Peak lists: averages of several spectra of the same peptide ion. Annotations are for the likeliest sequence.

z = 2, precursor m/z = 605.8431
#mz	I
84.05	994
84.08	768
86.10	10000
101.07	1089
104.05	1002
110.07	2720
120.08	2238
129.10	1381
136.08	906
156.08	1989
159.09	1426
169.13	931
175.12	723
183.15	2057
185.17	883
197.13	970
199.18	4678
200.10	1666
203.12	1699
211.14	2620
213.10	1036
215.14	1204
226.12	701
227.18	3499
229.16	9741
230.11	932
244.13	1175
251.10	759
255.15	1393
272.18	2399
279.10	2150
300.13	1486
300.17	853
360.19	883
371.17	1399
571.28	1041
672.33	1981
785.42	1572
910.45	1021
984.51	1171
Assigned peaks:
imm Q-NH3 84.05
imm L/I 86.10
imm Q 101.07
imm H 110.07
y(1) 156.08
internal LT-H2O 197.13
a(2) 199.18
internal AQ 200.10
y(2) 213.10
internal LT 215.14
b(2) 227.18
y(3) 300.13
y(4) 371.17
y(6) 571.28
y(7) 672.33
y(8) 785.42
y(10) 984.51
Assignment: LLAQLTSLASGH
Estimated confidence: 0.99
Modified residues: none | Cleavages seen: 8 of 11 | Order taken from the database: A3-Q4, S7-L8

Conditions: The sample originates from Escherichia coli. Which fragmentation method? HCD.